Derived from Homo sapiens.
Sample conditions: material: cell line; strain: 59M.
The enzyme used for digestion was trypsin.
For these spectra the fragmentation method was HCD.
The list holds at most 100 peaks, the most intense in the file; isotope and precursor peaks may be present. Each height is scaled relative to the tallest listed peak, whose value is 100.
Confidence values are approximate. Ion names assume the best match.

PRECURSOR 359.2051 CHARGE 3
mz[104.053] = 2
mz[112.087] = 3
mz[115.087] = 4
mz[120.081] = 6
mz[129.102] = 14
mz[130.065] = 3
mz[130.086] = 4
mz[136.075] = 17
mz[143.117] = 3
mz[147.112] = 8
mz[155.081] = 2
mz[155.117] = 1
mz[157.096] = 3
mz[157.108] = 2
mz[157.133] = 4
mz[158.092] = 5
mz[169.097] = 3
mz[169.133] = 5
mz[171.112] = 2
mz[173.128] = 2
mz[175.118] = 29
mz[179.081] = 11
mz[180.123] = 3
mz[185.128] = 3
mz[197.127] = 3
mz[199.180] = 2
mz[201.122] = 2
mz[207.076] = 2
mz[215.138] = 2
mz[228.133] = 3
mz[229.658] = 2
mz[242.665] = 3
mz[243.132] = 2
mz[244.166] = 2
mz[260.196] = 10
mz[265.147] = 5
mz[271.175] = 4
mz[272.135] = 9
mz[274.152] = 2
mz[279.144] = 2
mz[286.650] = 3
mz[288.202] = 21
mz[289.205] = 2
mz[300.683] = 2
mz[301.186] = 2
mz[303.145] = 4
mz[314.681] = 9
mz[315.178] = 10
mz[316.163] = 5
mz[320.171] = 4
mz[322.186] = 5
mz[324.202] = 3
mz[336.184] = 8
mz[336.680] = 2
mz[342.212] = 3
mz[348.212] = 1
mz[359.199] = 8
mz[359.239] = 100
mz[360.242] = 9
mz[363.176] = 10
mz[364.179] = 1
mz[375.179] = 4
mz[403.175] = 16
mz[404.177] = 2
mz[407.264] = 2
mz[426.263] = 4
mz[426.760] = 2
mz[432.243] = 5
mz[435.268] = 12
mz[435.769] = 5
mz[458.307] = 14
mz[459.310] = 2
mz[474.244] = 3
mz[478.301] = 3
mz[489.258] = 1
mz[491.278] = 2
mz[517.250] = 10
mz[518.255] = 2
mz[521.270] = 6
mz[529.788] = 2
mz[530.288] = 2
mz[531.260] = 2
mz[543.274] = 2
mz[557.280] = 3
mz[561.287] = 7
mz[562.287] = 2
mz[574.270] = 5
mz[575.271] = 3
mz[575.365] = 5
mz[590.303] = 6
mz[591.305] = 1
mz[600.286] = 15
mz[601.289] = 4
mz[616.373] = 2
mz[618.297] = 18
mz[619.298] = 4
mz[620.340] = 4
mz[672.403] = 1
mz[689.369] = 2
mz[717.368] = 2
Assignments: 112.087 is R-NH3 immonium | 136.075 is Y immonium | 143.117 is internal VA-CO | 155.081 is internal PG | 157.108 is y1-H2O | 157.133 is internal AL-CO | 158.092 is y1-NH3 | 171.112 is internal VA | 173.128 is internal TV-CO | 175.118 is y1 | 179.081 is a1 | 180.123 is y3++ | 185.128 is internal AL | 201.122 is internal TV | 207.076 is b1 | 229.658 is y4++ | 271.175 is y2-NH3 | 288.202 is y2 | 289.205 is y2 13C | 342.212 is y3-NH3 | 348.212 is y7-H2O++ | 363.176 is b2 | 364.179 is b2 13C | 426.263 is y8-H2O++ | 435.268 is y8++ | 435.769 is y8++ 13C | 458.307 is y4 | 459.310 is y4 13C | 489.258 is a4 | 517.250 is b4 | 518.255 is b4 13C | 590.303 is a5 | 591.305 is a5 13C | 600.286 is b5-H2O | 601.289 is b5-H2O 13C | 616.373 is y6 | 618.297 is b5 | 619.298 is b5 13C | 689.369 is a6 | 717.368 is b6
Putative IDs: {"(+43.01)-YRPGTVALR": "99%"}
Molecular formula: C47H78N16O13; Error: +0.0 ppm; Intensity explained: 41%; Bonds covered: 8 of 8; Order not shown by the fragments: none